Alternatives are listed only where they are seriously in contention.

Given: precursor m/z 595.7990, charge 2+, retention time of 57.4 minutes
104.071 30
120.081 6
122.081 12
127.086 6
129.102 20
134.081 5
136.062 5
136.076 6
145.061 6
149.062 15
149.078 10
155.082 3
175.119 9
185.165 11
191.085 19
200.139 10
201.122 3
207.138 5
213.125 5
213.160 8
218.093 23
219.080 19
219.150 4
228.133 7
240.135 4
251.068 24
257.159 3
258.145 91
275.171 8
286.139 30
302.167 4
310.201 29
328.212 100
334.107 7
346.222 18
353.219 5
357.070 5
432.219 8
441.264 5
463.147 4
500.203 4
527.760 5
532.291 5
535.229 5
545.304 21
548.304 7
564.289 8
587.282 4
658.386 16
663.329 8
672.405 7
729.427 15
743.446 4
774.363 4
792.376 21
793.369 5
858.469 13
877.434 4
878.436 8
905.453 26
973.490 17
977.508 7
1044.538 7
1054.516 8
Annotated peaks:
275.17: y2 +QK
548.30: y5 +SSV
663.33: y6 +D
792.38: y7 +E
905.45: y8 +I
286.14: b2 +(cam)-DL
129.10: y1-H2O
257.16: y2-H2O
774.36: y7-H2O
145.06: a1
258.15: a2
587.28: prec-NH3^2+
Proposed peptide: (cam)-DLIEDSSVQK (about even); alternatively D(cam)LIEDSSVQK (less likely)
The fragments leave the site open.

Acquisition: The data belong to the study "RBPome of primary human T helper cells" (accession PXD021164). The sample analysed here came from Homo sapiens. The study maps RNA-binding proteins (the RBPome) of primary T helper cells by UV crosslinking followed by oligo-dT RNA interactome capture and orthogonal organic phase separation. This human RNA interactome capture subset compares UV-crosslinked with non-crosslinked CD4+ T cell blasts cultured under TH0 conditions from separate donors, plus one induced regulatory T cell sample. Recorded for this sample: material: induced regulatory CD4+ T cells; treatment: UV crosslinking; extract: oligo-dT RNA interactome capture eluate, RNase treated. Enzymatic digestion was performed using trypsin. Fragment spectra were generated by HCD and measured on Q Exactive HF.